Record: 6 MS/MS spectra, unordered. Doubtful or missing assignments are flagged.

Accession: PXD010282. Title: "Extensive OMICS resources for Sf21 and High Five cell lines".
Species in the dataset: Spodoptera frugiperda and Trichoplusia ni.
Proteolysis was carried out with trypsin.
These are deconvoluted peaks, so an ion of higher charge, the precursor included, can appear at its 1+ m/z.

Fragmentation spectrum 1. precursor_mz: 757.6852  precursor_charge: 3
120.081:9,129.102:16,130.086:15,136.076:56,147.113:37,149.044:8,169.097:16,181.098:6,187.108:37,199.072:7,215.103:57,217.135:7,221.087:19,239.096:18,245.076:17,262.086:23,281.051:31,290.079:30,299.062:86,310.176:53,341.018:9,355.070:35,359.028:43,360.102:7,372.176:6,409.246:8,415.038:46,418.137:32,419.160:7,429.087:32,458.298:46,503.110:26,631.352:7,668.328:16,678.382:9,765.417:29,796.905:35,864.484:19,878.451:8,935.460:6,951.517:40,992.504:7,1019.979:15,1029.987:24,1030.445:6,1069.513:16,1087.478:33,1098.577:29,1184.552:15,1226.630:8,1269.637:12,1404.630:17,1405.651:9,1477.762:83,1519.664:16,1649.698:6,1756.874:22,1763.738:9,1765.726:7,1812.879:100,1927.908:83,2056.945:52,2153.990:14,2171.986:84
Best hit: VDEN(deam)GYDSELRGGPLGSDVYK (95%)
Precursor error: -0.1 ppm
Taxon: Trichoplusia ni
Neutral mass: 2270.034 Da
Matched peaks:
129.102  y1-H2O
130.086  y1-NH3
136.076  imm(Y)
147.113  y1
187.108  a2
215.103  b2
245.076  internal DE
310.176  y2
360.102  internal DEN(deam)
409.246  y3
631.352  y12²⁺
668.328  y6
796.905  y15²⁺
878.451  y8
992.504  y10
1019.979  y19-H2O²⁺
1477.762  y14
1812.879  y17
1927.908  y18
2056.945  y19
2153.990  y20-H2O
2171.986  y20

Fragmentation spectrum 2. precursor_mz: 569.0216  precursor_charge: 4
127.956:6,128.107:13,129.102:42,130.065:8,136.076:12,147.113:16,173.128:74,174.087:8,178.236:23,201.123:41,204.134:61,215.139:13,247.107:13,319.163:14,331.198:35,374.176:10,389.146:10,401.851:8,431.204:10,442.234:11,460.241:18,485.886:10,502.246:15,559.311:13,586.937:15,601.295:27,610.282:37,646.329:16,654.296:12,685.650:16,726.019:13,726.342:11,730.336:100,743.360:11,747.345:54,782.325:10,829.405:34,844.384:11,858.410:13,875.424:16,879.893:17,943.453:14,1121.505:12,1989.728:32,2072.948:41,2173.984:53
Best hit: VTNSLAGHTDGVTC(cam)IHGAYN(deam)GK (90%)
Precursor error: +1.3 ppm
Taxon: Trichoplusia ni
Neutral mass: 2272.057 Da
Matched peaks:
129.102  y1-H2O
136.076  imm(Y)
147.113  y1
173.128  a2
201.123  b2
204.134  y2
319.163  y3
374.176  y7²⁺
586.937  y17³⁺
610.282  y6
747.345  y7
844.384  y16²⁺
879.893  y17²⁺
1121.505  y10
2072.948  y20
2173.984  y21

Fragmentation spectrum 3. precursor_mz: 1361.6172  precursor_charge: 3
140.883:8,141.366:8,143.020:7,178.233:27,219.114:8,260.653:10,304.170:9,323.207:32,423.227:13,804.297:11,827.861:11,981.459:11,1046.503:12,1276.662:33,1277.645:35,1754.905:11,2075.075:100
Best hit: QNTENTEEKNDNEDEDTPPKVEFTPVVEENSVFEK as its M+2 isotope (50%)
Neutral mass: 4081.830 Da (M+2 peak)
Matched peaks:
323.207  internal PPK
423.227  y3
981.459  y8
1276.662  y11
2075.075  y18

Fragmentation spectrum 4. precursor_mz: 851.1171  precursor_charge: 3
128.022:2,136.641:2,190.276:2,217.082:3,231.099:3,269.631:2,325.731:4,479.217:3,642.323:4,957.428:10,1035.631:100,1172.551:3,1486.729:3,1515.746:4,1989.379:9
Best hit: RLAEGDGEEASSQALPPQLVAAAIR as its M+2 isotope (60%)
Neutral mass: 2550.329 Da (M+2 peak)
Matched peaks:
479.217  b9²⁺
642.323  b6
957.428  b9
1035.631  y10

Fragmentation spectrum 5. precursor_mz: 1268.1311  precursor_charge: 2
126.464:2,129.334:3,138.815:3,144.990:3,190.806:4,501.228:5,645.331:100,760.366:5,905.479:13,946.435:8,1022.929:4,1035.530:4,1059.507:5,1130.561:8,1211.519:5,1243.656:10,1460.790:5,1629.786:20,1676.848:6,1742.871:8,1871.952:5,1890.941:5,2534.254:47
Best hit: AEQTAYKLEQEIALWDPSTNAR as its M+1 isotope (90%)
Taxon: Trichoplusia ni
Neutral mass: 2534.248 Da (M+1 peak)
Matched peaks:
501.228  b5
645.331  y6
760.366  y7
905.479  b8
946.435  y8
1059.507  y9
1130.561  y10
1243.656  y11
1629.786  y14
1742.871  y15
1871.952  b16-H2O
2534.254  parent

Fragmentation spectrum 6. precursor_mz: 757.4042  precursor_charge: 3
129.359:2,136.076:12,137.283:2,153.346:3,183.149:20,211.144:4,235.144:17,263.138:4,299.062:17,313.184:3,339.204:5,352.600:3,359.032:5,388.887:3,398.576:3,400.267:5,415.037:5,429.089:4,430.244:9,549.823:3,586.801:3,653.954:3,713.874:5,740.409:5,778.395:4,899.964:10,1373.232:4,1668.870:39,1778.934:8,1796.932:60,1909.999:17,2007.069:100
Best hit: YVPIQLEGRPSTSTPNEPRK as its M+1 isotope (90%)
Taxon: Trichoplusia ni
Neutral mass: 2269.191 Da (M+1 peak)
Matched peaks:
136.076  imm(Y)
183.149  internal PI-CO
211.144  internal PI
235.144  a2
263.138  b2
339.204  internal PIQ
400.267  y3
713.874  y13²⁺
740.409  y6
778.395  y14²⁺
1668.870  y15
1778.934  y16-H2O
1796.932  y16
1909.999  y17
2007.069  y18